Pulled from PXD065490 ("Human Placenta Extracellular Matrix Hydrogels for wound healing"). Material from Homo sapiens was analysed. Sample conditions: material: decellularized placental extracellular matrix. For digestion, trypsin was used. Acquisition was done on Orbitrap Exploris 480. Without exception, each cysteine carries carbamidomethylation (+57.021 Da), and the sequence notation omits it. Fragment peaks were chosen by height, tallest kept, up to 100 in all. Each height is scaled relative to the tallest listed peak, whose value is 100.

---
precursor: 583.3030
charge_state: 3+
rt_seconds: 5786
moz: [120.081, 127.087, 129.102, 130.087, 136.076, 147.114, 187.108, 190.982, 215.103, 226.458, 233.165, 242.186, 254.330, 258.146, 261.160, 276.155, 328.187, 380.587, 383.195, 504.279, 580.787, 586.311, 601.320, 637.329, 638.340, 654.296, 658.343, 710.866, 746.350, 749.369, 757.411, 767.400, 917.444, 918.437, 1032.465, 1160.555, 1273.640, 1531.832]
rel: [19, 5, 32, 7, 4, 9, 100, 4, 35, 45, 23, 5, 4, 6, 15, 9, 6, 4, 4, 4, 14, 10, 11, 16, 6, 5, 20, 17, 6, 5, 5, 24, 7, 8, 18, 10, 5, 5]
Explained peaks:
m/z 147.114: y1
m/z 276.155: y2
m/z 601.320: y5
m/z 658.343: y6
m/z 757.411: y7
m/z 917.444: y8
m/z 1032.465: y9
m/z 1160.555: y10
m/z 580.787: y10^2
m/z 1273.640: y11
m/z 637.329: y11^2
m/z 710.866: y12^2
m/z 767.400: y13^2
m/z 215.103: b2
m/z 328.187: b3
m/z 129.102: y1-18
m/z 130.087: y1-17
m/z 258.146: y2-18
m/z 187.108: a2
m/z 233.165: int(LF-28)
m/z 242.186: int(LK)
m/z 261.160: int(LF)
m/z 383.195: int(VGPE)
m/z 504.279: int(FLKD)
m/z 120.081: immonium F
Putative IDs: {"DVLFLKDCVGPEVEK": "confident, 99%"}
Formula: C78H126N18O25S | Precursor error: +0.5 ppm | Matched intensity: 79% | Source protein: Phosphoglycerate kinase 1 (PGK1, P00558) | Measured neutral mass: 1746.887 Da